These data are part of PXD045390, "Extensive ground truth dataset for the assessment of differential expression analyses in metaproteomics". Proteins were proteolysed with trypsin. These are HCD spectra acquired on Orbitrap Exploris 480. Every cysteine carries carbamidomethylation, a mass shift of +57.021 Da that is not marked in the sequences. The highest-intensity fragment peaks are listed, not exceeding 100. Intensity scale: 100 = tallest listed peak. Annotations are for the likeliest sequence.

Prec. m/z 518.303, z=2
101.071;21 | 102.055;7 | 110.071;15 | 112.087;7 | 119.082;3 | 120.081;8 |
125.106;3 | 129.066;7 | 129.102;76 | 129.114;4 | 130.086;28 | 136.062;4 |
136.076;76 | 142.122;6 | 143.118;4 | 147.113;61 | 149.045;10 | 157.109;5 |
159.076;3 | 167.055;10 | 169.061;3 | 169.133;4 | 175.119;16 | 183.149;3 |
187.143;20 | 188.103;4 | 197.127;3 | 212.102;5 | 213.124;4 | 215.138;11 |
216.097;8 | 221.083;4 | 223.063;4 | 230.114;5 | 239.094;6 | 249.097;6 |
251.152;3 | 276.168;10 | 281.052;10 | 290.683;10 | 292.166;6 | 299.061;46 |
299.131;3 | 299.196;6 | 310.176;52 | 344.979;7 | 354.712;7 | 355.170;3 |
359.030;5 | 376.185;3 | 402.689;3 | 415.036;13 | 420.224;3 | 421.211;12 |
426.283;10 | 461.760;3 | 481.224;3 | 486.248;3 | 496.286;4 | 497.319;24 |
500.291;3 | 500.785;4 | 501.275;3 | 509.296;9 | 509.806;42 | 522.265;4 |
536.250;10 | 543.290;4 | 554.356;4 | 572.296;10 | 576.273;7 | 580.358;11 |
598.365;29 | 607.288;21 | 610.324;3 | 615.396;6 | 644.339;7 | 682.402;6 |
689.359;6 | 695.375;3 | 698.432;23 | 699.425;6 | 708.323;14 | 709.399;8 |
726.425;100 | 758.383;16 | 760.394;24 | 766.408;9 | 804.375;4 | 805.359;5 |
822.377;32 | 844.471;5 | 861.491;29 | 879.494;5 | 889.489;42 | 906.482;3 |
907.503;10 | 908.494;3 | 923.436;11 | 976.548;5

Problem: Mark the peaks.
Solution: 147.113: y1 +K, 310.176: y2 +Y, 610.324: y5 +ATQ, 766.408: y7 +GV, 879.494: y8 +I, 426.283: b4, 497.319: b5 +A, 598.365: b6 +T, 726.425: b7 +Q, 889.489: b8 +Y, 129.102: y1-H2O, 130.086: y1-NH3, 292.166: y2-H2O, 420.224: y3-H2O, 421.211: y3-NH3, 580.358: b6-H2O, 290.683: b6-H2O²⁺, 354.712: b7-H2O²⁺, 129.114: a1, 698.432: a7, 861.491: a8, 509.296: prec-H2O²⁺, 212.102: int. TQ-H2O, 230.114: int. TQ, 101.071: Imm-Q, 112.087: Imm-R-NH3, 136.076: Imm-Y

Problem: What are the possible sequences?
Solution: RIGVATQYK 99%

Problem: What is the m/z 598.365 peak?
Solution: That peak, m/z 598.365, is b6: the first 6 residues (RIGVAT), charge 1+.

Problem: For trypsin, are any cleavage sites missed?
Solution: Yes; the enzyme missed 1, after R1.

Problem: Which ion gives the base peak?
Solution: m/z 726.425 is labelled b7, which refers to the first 7 residues (RIGVATQ), charge 1+.

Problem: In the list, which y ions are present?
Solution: y1, y2, y5, y7 and y8.